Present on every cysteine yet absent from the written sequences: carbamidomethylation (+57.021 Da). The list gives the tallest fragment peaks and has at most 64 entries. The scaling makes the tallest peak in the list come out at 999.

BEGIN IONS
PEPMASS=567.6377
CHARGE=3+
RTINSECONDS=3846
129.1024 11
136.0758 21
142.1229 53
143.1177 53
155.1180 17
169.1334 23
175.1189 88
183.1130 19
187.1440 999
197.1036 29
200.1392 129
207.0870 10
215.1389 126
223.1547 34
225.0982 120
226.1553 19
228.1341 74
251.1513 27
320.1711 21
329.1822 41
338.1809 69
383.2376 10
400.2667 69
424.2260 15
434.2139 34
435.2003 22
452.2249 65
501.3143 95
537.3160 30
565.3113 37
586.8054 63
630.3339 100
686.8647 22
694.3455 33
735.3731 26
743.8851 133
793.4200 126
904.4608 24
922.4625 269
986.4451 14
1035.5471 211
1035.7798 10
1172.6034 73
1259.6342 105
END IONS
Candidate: TINISHIEYETPKR (firm)
Molecular formula: C75H121N21O24
Explained intensity: 87%
Bond coverage: 10 of 13
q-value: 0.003
Measured neutral mass: 1699.891 Da
Peptide ends: one end was not made by the enzyme
Residues whose order the peaks leave open: T1-I2, Y9-E10, P12-K13
Fragment matches: 175.12 = y_1; 400.27 = y_3; 501.31 = y_4; 793.42 = y_6; 922.46 = y_7; 1035.55 = y_8; 1172.60 = y_9; 586.81 = y_9++; 1259.63 = y_10; 686.86 = y_11++; 743.89 = y_12++; 215.14 = b_2; 329.18 = b_3; 383.24 = y_3-NH3; 904.46 = y_7-H2O; 735.37 = y_12-NH3++; 187.14 = a_2; 197.10 = SH-CO internal; 200.14 = IN-CO internal; 207.09 = SH-H2O internal; 223.15 = HI-CO internal; 225.10 = SH internal; 226.16 = PK internal; 228.13 = IN internal; 251.15 = HI internal; 320.17 = ISH-H2O internal; 338.18 = ISH internal; 452.22 = NISH internal; 136.08 = imm Y

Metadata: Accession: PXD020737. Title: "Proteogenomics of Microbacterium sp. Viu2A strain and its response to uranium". This sample is of Microbacterium sp. origin. The sample: strain: Viu2A. The protease used was trypsin. Acquisition instrument: Q Exactive HF.